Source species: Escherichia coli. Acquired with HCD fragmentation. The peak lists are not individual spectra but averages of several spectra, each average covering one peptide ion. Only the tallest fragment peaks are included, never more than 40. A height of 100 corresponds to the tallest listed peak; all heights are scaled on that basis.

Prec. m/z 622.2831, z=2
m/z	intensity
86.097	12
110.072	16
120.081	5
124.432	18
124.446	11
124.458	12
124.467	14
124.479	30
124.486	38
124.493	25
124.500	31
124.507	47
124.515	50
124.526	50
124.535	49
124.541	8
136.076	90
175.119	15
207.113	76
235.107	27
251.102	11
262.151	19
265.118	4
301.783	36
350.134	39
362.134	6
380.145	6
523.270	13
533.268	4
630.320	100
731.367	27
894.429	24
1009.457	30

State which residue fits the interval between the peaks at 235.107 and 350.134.
The interval measures 115.027 and matches aspartate (D), residue mass 115.027.

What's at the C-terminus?
Arginine, written R.

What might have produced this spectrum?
{"AYDYTPAAESR": "almost certain"}

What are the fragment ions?
175.12 [y1+]; 262.15 [y2+]; 533.27 [y5+]; 630.32 [y6+]; 731.37 [y7+]; 894.43 [y8+]; 1009.46 [y9+]; 235.11 [b2+]; 350.13 [b3+]; 207.11 [a2+]; 265.12 [internal YT]; 362.13 [internal DYT-H2O]; 380.15 [internal DYT]; 136.08 [immonium Y]

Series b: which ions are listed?
b2 and b3.

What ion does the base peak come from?
m/z 630.320 represents y6+, namely the last 6 residues (PAAESR), charge 1+.

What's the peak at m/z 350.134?
The ion b3+ accounts for m/z 350.134: the first 3 residues (AYD), charge 1+.

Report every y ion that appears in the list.
y1, y2, y5, y6, y7, y8 and y9.